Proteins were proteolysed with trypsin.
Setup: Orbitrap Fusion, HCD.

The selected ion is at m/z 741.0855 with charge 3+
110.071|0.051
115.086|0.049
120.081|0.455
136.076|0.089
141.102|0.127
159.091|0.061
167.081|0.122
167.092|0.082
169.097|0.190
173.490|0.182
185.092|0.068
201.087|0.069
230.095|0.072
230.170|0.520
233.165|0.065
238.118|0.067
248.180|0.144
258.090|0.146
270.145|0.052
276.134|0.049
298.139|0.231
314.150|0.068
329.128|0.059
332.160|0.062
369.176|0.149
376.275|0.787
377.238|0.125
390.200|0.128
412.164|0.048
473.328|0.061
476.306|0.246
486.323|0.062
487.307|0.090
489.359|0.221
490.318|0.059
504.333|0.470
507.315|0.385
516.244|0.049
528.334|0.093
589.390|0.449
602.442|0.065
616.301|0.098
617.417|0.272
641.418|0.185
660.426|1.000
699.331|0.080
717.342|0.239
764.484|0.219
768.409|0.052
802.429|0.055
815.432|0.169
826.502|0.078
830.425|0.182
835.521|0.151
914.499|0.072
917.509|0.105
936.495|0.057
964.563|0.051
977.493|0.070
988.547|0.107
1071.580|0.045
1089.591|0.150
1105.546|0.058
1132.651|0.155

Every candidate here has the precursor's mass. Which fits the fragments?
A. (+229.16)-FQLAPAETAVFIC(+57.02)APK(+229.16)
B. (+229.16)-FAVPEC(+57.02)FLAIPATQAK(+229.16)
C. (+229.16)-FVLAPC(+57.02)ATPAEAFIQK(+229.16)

C fits best. Matches (b and y ions) = 5 for A, 2 for B and 14 for C.

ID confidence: 99%
Labelled peaks:
mz,ion
120.081,imm(F)
141.102,internal AP-28
169.097,internal AP
201.087,internal AE
230.095,internal PC(+57.02)-28
230.170,tag ion
258.090,internal PC(+57.02)
270.145,internal ATP
298.139,internal PAE
329.128,internal APC(+57.02)
369.176,internal PAEA
376.275,y1
377.238,b1
476.306,b2
486.323,y2-18
487.307,y2-17
504.333,y2
516.244,internal PAEAF
589.390,b3
617.417,y3
660.426,b4
764.484,y4
835.521,y5
914.499,y15-17^2+
917.509,b6
964.563,y6
988.547,b7
1071.580,b8-18
1089.591,b8
1132.651,y8
Likely also present: (+229.16)-QGLLPLTFADPADYNK(+229.16) (3+), giving y2 490.318, b3 528.334, b4 641.418, y4 768.409, y6 936.495